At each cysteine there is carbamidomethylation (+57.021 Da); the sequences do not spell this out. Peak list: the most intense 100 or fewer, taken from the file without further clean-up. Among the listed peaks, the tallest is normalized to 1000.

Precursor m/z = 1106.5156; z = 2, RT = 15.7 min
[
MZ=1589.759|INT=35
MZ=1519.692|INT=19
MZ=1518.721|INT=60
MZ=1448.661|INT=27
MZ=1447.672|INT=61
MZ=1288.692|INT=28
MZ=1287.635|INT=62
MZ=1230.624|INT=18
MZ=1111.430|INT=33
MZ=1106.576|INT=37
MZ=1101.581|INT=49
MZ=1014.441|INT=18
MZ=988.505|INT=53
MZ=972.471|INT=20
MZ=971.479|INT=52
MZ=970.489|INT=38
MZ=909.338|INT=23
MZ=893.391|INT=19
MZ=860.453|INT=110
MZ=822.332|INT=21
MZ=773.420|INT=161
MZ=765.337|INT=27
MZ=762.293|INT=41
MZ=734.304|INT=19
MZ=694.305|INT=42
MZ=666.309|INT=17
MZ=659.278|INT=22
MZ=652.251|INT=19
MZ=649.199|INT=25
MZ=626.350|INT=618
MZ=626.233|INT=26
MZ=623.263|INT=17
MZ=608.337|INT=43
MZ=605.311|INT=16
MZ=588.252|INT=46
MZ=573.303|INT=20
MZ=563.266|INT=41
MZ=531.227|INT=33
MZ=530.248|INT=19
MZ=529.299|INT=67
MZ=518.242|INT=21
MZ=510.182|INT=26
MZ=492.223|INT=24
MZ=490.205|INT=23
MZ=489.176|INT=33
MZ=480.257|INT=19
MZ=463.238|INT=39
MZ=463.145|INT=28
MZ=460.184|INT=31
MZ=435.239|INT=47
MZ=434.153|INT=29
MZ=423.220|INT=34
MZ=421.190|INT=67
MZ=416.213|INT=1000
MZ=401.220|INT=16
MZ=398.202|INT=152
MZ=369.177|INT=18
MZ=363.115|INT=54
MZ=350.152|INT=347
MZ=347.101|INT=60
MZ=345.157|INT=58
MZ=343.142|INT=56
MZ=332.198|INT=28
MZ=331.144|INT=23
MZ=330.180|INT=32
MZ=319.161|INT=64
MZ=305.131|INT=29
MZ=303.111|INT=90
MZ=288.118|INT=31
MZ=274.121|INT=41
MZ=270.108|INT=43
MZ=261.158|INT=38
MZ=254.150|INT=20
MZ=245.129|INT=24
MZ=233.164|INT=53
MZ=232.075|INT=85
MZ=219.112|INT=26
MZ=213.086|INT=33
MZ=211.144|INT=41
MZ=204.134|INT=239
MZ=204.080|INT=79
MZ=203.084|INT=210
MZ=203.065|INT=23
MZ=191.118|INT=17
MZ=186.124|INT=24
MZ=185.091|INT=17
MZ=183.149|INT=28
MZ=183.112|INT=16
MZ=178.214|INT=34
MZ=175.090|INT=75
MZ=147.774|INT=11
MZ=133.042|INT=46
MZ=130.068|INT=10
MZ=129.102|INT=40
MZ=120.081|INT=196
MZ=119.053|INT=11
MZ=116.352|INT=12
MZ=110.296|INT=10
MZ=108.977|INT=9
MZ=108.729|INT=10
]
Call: MAFLCAACGEIQSFPLPDGK
Confidence in the match: 99%
PTMs: only the fixed ones
Elemental formula: C97H150N24O29S3
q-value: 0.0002
Order not shown by the fragments: M1-A2, G19-K20
Matched peaks: y2 204.134, y3 319.161, y4 416.213, y5 529.299, y6 626.350, y7 773.420, y8 860.453, y9 988.505, y10 1101.581, y11 1230.624, y12 1287.635, y13 1447.672, y14 1518.721, y15 1589.759, b2 203.084, b3 350.152, b4 463.238, b5 623.263, b6 694.305, b7 765.337, b10 1111.430, y1-H2O 129.102, y2-H2O 186.124, y4-H2O 398.202, y6-H2O 608.337, y9-H2O 970.489, y9-NH3 971.479, a2 175.090, a4 435.239, a6 666.309, int. PL-CO 183.149, int. PD-CO 185.091, int. AF-CO 191.118, int. CA-CO 204.080, int. PL 211.144, int. PD 213.086, int. AF 219.112, int. CA 232.075, int. FL-CO 233.164, int. FP 245.129, int. FL 261.158, int. PDG 270.108, int. LC 274.121, int. CAA 303.111, int. AFL 332.198, int. LCA 345.157, int. CGE 347.101, int. FLC 421.190, int. PLPD 423.220, int. CGEI 460.184, int. CAAC 463.145, int. AFLC 492.223, F immonium 120.081, C(cam) immonium 133.042

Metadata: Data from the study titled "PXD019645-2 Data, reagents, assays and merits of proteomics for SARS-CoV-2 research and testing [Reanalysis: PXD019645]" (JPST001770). The proteins had been digested by trypsin. What were the spectra measured on? Orbitrap Fusion Lumos.